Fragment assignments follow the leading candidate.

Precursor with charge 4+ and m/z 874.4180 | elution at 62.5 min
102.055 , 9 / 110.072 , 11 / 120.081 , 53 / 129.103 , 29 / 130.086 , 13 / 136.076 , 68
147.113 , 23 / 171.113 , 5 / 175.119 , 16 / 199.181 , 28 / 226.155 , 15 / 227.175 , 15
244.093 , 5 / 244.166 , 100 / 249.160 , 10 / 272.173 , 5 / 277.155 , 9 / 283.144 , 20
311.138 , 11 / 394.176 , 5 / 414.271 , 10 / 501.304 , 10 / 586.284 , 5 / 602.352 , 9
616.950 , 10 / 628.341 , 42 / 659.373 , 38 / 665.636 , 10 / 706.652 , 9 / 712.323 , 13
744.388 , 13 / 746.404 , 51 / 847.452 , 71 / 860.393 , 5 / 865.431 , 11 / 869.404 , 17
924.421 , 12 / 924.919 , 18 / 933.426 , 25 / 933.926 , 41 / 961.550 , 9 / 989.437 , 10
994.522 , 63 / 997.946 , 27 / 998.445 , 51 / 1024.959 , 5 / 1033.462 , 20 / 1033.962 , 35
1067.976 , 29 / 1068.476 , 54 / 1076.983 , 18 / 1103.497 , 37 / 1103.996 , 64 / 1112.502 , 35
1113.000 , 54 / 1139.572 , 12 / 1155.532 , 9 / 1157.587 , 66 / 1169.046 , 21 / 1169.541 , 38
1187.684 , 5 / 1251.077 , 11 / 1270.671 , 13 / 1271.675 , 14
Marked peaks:
y2 244.166
y9 847.452
immonium Y 136.076
y11 1157.587
b21-NH3^2+ 1103.996
y10 994.522
b20-NH3^2+ 1068.476
b21^2+ M+1 1113.000
immonium F 120.081
y8 746.404
b18^2+ M+1 998.445
b17^2+ M+1 933.926
b22^2+ M+1 1169.541
y7 659.373
b21-H2O^2+ 1103.497
b21^2+ 1112.502
b19^2+ M+1 1033.962
y1-H2O 129.103
b20-H2O^2+ 1067.976
a2 199.181
b18^2+ 997.946
b17^2+ 933.426
y1 147.113
b22^2+ 1169.046
internal YF-CO 283.144
b19^2+ 1033.462
b20^2+ 1076.983
b17-NH3^2+ 924.919
b16^2+ 869.404
b2 227.175
y2-H2O 226.155
y12 M+1 1271.675
y12 1270.671
y1-NH3 130.086
b17-H2O^2+ 924.421
y11-H2O 1139.572
immonium H 110.072
internal YF 311.138
y4 414.271
y5 501.304
b18-NH3^2+ 989.437
internal IY-CO 249.160
b18^3+ 665.636
y6 602.352
internal IY 277.155
immonium E 102.055
b19-NH3^2+ 1024.959
b16-H2O^2+ 860.393
internal NE 244.093
internal GL 171.113
Candidates:
- LLNEASTTHHC(+57.02)VETGSQEASAIYFTSGTSGLPK with an M+1 precursor | probable
Cleavages seen: 17 of 32
Neutral mass: 3493.643 Da (M+1 peak)
Stretches of unproven order: N3-S16, G30-L31

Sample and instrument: The sample derives from Homo sapiens. Conditions of this sample: material: kidney tissue; method: LC-MS/MS, Q Exactive HF. Enzymatic digestion was performed using trypsin. MS2 fragmentation method: HCD.